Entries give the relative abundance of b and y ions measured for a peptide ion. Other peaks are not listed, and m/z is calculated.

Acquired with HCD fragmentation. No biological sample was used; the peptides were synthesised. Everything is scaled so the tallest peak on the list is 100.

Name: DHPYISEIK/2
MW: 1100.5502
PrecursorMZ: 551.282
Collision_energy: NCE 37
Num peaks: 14
147.113 16 y1
253.093 100 b2
260.197 17 y2
350.146 3 b3
389.239 2 y3
425.239 3 y7^2
476.271 15 y4
513.209 5 b4
589.356 9 y5
626.293 4 b5
713.325 1 b6
752.419 6 y6
842.368 3 b7
849.472 26 y7

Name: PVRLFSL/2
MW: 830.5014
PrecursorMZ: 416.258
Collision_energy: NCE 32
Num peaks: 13
132.102 63 y1
197.128 6 b2
219.134 50 y2
233.660 11 b4^2
307.195 18 b5^2
350.711 18 b6^2
353.230 46 b3
366.202 3 y3
466.314 38 b4
613.382 69 b5
635.388 61 y5
700.414 54 b6
734.456 100 y6

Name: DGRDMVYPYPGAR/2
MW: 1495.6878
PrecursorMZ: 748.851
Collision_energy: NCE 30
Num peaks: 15
175.119 12 y1
329.157 5 b3
400.230 6 y4
444.184 8 b4
563.294 1 y5
660.346 16 y6
674.293 5 b6
691.338 100 y12^2
823.410 14 y7
837.356 7 b7
922.478 6 y8
1053.519 9 y9
1097.472 11 b9
1168.546 8 y10
1322.583 4 b12

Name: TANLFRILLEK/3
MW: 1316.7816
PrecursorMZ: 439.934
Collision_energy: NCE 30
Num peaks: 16
147.113 29 y1
173.092 27 b2
276.155 16 y2
287.135 4 b3
386.258 3 y6^2
389.239 11 y3
459.792 15 y7^2
502.324 5 y4
516.334 25 y8^2
521.824 4 b9^2
573.356 100 y9^2
608.874 60 y10^2
615.408 2 y5
771.509 3 y6
918.577 12 y7
1042.641 2 b9

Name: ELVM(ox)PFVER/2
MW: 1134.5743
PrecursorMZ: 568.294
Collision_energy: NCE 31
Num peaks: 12
175.119 12 y1
243.134 21 b2
304.162 5 y2
342.202 7 b3
397.697 13 y6^2
403.230 4 y3
447.231 5 y7^2
489.238 2 b4
550.298 5 y4
647.351 100 y5
794.387 24 y6
893.455 12 y7

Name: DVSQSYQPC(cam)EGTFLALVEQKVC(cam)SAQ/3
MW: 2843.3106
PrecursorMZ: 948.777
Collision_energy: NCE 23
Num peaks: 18
147.076 100 y1
215.103 9 b2
218.114 20 y2
302.135 5 b3
305.146 16 y3
430.193 8 b4
465.176 26 y4
517.225 14 b5
564.245 7 y5
581.300 5 y10^2
680.289 15 b6
692.340 15 y6
808.347 47 b7
820.398 27 y7
1018.993 28 y18^2
1048.509 25 y9
1161.593 13 y10
1232.630 10 y11